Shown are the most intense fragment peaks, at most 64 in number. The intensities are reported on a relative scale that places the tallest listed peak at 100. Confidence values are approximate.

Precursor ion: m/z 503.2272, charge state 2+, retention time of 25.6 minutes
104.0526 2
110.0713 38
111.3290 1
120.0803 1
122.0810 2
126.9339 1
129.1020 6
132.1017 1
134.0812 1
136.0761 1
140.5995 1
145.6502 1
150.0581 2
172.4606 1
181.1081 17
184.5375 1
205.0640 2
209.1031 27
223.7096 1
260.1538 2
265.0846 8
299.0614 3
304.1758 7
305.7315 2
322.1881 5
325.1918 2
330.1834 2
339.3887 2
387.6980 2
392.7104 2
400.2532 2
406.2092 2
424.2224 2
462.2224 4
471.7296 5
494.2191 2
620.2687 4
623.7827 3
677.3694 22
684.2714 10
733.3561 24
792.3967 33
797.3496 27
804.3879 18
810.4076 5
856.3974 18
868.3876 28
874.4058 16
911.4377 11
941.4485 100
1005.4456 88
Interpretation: HAIKSGM[Oxidation]DM, 0.99
Mods: oxidation on M7; Error: -2.1 ppm; Bond coverage: 5 of 8; Organism: Homo sapiens; Observed mass: 1004.440 Da; Stretches of unproven order: K4-M7
Fragment matches:
| m/z | ion |
|---|---|
| 104.0526 | M immonium |
| 110.0713 | H immonium |
| 150.0581 | y1 |
| 181.1081 | a2 |
| 209.1031 | b2 |
| 260.1538 | b5-18^2+ |
| 265.0846 | y2 |
| 304.1758 | b3-18 |
| 322.1881 | b3 |
| 400.2532 | int. AIKS |
| 494.2191 | precursor-18^2+ |
| 620.2687 | y6-64 |
| 677.3694 | b7-64 |
| 684.2714 | y6 |
| 733.3561 | y7-64 |
| 792.3967 | b8-64 |
| 797.3496 | y7 |
| 804.3879 | y8-64 |
| 856.3974 | b8 |
| 868.3876 | y8 |
| 1005.4456 | precursor |

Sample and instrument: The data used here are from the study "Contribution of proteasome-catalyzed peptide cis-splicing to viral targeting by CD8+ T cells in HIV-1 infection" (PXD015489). Taxon: Homo sapiens. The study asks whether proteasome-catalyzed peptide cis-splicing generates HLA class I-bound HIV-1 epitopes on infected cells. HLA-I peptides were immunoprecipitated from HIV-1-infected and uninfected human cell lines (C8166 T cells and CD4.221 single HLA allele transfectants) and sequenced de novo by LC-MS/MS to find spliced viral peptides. Conditions of this sample: strain: CD4.221 HLA-C*03:03 transfectant; material: B cell line cells; treatment: HIV-1 NL4-3 infection; extract: HLA class I-bound peptides (W6/32 immunoprecipitation). No protease was added before measurement. Instrument of acquisition: Orbitrap Fusion Lumos.